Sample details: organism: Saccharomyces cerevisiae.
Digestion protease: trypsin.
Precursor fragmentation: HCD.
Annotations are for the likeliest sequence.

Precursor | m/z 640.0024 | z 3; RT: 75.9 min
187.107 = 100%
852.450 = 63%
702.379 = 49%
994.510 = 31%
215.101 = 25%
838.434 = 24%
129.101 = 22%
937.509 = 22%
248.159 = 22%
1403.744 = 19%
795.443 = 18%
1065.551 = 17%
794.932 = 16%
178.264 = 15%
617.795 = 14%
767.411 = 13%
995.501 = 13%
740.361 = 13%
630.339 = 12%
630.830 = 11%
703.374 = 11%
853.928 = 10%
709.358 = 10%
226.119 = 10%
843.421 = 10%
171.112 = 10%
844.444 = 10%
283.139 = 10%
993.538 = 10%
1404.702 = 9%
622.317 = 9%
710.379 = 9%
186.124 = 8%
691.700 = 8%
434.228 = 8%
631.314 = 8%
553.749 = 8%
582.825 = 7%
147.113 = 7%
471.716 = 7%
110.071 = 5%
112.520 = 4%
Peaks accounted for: [(147.11, "y1"), (248.16, "y2"), (434.23, "y4"), (838.43, "y7"), (937.51, "y8"), (1065.55, "y9"), (1403.74, "y12"), (702.38, "y12^2"), (794.93, "y14^2"), (852.45, "y15^2"), (215.10, "b2"), (740.36, "b7"), (129.10, "y1-H2O"), (187.11, "a2"), (186.12, "internal-GK"), (226.12, "internal-PQ")]
ID: DVDGKPQIQVEFKGETK
How sure: 0.99
Molecular formula: C84H136N22O29
Theoretical neutral mass: 1916.9844 Da
Intensity explained: 61%
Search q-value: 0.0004
Residues the ladder does not order: D1-V2, G4-K5, P6-Q7, E11-K13, G14-E15